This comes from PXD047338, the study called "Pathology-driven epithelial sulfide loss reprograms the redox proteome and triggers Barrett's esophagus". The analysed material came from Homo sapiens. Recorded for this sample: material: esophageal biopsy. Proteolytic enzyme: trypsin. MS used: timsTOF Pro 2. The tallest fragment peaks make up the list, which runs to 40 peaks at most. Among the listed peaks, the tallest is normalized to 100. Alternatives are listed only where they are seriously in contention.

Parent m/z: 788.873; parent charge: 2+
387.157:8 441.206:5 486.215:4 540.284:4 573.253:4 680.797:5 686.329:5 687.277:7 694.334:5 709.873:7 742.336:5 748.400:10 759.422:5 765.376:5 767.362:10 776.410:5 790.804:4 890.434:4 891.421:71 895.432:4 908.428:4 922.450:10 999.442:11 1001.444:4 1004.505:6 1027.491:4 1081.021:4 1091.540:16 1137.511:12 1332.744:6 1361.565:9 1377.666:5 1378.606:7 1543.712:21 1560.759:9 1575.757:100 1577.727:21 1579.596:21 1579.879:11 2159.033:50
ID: AEADVSLPSM[Oxidation]QGDLK - fairly confident, 90%
Modifications: oxidation on M10
Theoretical neutral mass: 1575.7450 Da
Explained intensity: 25%
Backbone bonds with an ion: 4 of 14
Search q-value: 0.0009
Protein's organism: Homo sapiens
Order not fixed by the main ion series: A1-D4, P8-K15
Labelled peaks: 387.16 = b(4) | 486.22 = b(5) | 573.25 = b(6) | 686.33 = b(7) | 765.38 = b(8)-H2O | 891.42 = y(8) | 999.44 = b(10)-H2O | 1004.51 = y(9) | 1091.54 = y(10)